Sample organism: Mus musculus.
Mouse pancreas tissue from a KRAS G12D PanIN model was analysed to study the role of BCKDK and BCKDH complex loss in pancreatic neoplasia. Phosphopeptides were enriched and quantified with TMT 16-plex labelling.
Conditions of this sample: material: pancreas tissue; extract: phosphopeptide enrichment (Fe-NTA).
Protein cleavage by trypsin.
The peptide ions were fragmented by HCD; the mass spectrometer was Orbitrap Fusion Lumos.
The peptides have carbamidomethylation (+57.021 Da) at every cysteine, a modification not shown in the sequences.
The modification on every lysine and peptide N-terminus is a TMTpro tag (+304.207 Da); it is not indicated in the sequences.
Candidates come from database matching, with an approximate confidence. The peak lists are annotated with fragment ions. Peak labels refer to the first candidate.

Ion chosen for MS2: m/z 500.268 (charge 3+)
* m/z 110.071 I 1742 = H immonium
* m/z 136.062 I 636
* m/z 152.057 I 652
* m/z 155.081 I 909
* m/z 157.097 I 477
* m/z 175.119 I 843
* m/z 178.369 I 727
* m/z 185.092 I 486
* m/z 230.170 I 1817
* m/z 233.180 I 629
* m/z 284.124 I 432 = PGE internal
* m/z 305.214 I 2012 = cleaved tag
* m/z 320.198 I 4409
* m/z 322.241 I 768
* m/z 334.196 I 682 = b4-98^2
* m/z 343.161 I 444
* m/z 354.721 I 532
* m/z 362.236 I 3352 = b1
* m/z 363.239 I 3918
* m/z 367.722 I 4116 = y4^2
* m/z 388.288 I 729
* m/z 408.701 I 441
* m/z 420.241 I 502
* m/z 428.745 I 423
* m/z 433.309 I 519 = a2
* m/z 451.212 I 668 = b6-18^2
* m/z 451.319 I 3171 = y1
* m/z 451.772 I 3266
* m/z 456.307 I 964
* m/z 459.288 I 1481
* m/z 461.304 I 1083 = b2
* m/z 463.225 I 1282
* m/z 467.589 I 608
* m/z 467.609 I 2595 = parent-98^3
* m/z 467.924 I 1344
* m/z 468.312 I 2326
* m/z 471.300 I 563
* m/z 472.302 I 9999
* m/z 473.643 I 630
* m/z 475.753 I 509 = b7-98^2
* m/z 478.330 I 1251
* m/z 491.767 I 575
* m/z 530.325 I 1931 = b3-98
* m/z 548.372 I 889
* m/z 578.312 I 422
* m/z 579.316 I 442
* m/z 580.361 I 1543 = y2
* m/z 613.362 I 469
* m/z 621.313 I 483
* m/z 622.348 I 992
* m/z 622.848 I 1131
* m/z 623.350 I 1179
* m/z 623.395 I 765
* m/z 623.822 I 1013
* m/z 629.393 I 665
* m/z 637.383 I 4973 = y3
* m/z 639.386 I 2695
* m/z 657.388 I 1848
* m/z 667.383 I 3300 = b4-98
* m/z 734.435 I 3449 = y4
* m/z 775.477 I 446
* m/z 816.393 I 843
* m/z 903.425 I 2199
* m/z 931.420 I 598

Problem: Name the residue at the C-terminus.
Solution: Residue: lysine (K).

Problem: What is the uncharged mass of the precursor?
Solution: Subtract 1.00728 from the m/z and multiply the result by 3: 1497.782 Da.

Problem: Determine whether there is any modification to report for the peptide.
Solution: Affirmative: phosphorylation on S3.

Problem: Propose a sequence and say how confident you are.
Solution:
* GVS(+79.97)HPGEK, probability 0.99

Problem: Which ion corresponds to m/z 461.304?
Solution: For m/z 461.304, the assignment is b2: the first 2 residues (GV), charge 1+.